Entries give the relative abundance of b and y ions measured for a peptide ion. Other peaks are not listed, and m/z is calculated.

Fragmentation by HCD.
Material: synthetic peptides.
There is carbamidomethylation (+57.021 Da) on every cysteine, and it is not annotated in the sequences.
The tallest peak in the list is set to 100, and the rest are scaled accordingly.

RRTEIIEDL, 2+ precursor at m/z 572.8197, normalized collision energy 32
132.102	5	y1
247.129	7	y2
272.154	10	b4^2
313.210	2	b2
328.696	6	b5^2
376.171	2	y3
385.238	9	b6^2
449.759	26	b7^2
507.272	100	b8^2
543.300	1	b4
656.384	2	b5
769.468	2	b6
898.510	1	b7

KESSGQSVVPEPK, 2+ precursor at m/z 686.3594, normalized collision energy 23
147.113	4	y1
244.166	100	y2
258.145	3	b2
345.177	3	b3
470.261	72	y4
569.329	14	y5
617.289	4	b6
622.312	4	y12^2
704.321	2	b7
755.430	9	y7
803.389	19	b8
883.488	3	y8
902.458	75	b9
940.510	8	y9
1027.542	3	y10
1114.574	27	y11
1128.553	84	b11
1243.616	32	y12

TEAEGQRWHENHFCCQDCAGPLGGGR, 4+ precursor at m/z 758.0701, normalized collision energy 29
175.119	10	y1
230.137	6	y5^2
231.098	19	b2
278.664	53	y6^2
289.162	6	y3
307.174	22	y7^2
346.183	61	y4
459.267	26	y5
556.320	79	y6
613.342	100	y7
684.379	37	y8
691.281	10	y18^3
729.290	49	b17^3
738.324	15	b12^2
782.634	11	b18^3
811.858	7	b13^2
844.409	23	y9
891.874	10	b14^2
933.728	18	y24^3
959.436	12	y10
1093.432	23	b17^2
1173.447	9	b18^2
1237.476	21	b20^2

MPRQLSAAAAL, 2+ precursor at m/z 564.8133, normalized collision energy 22
132.102	11	y1
203.139	33	y2
274.176	10	y3
345.213	3	y4
392.710	3	b7^2
416.250	2	y5
428.229	24	b8^2
463.747	100	b9^2
499.266	89	b10^2
626.344	4	b5
713.376	5	b6
784.413	8	b7
855.451	26	b8
926.488	50	b9
997.525	16	b10

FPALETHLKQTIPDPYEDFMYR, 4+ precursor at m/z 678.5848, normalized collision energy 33
175.119	38	y1
245.128	28	b2
316.166	19	b3
338.182	16	y2
429.250	5	b4
469.223	28	y3
531.287	9	b14^3
558.292	9	b5
560.742	50	y8^2
563.638	8	b15^3
583.322	6	b10^2
616.291	56	y4
633.846	33	b11^2
690.388	52	b12^2
731.318	81	y5
796.428	35	b14^2
860.361	100	y6
909.483	15	b8
926.486	13	b16^2
1023.424	42	y7
1120.477	42	y8
1266.684	7	b11
1332.557	11	y10

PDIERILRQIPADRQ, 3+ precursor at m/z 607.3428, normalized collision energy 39
147.076	17	y1
213.087	50	b2
293.651	15	y5^2
303.178	65	y2
306.161	6	b5^2
326.171	7	b3
350.193	1	y6^2
362.703	3	b6^2
418.204	4	y3
455.214	4	b4
489.242	7	y4
492.273	4	y8^2
497.296	37	b8^2
548.815	6	y9^2
561.325	19	b9^2
586.294	100	y5
605.357	12	y10^2
611.315	8	b5
617.867	14	b10^2
666.393	7	b11^2
699.378	17	y6
701.912	9	b12^2
724.399	6	b6
759.425	56	b13^2
804.471	2	y13^2
827.437	11	y7
837.476	7	b14^2
837.483	7	b7
861.984	1	y14^2
993.584	2	b8
1121.643	1	b9
1331.779	1	b11

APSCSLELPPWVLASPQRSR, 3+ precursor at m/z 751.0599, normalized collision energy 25
169.097	13	b2
175.119	3	y1
256.129	11	b3
365.701	1	y6^2
416.160	11	b4
457.762	2	y8^2
503.192	7	b5
600.336	2	y10^2
616.276	11	b6
648.862	3	y11^2
697.389	100	y12^2
730.395	3	y6
745.319	11	b7
753.931	48	y13^2
818.452	63	y14^2
858.403	18	b8
874.994	32	y15^2
918.510	49	y16^2
955.455	2	b9
998.525	16	y17^2
1042.041	51	y18^2

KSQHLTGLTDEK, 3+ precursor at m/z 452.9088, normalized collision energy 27
147.113	20	y1
216.134	1	b2
241.130	15	b4^2
246.619	1	y4^2
276.155	90	y2
297.672	21	b5^2
344.193	3	b3
348.195	20	b6^2
376.706	12	b7^2
382.195	5	y7^2
391.182	9	y3
433.248	18	b8^2
438.737	3	y8^2
481.252	99	b4
483.772	8	b9^2
492.230	31	y4
507.267	19	y9^2
541.285	55	b10^2
571.296	1	y10^2
594.336	12	b5
605.314	12	y5
605.807	21	b11^2
614.812	53	y11^2
662.336	76	y6
695.383	4	b6
752.405	8	b7
763.383	100	y7
865.489	5	b8
876.467	15	y8
966.537	1	b9
1013.526	5	y9
1081.564	1	b10

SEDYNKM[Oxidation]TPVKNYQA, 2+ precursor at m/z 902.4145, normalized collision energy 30
217.082	33	b2
218.114	52	y2
332.109	90	b3
381.177	29	y3
495.172	11	b4
534.263	13	y9^2
598.311	4	y10^2
609.215	21	b5
623.315	78	y5
655.332	19	y11^2
712.330	42	b12^2
722.383	4	y6
736.864	30	y12^2
793.861	45	b13^2
794.377	54	y13^2
819.436	100	y7
857.891	51	b14^2
858.898	7	y14^2
884.345	31	b7
920.484	39	y8
985.393	64	b8
1067.519	29	y9
1082.446	5	b9
1181.514	40	b10
1195.614	17	y10
1309.609	30	b11
1423.652	10	b12
1586.716	7	b13
1587.747	9	y13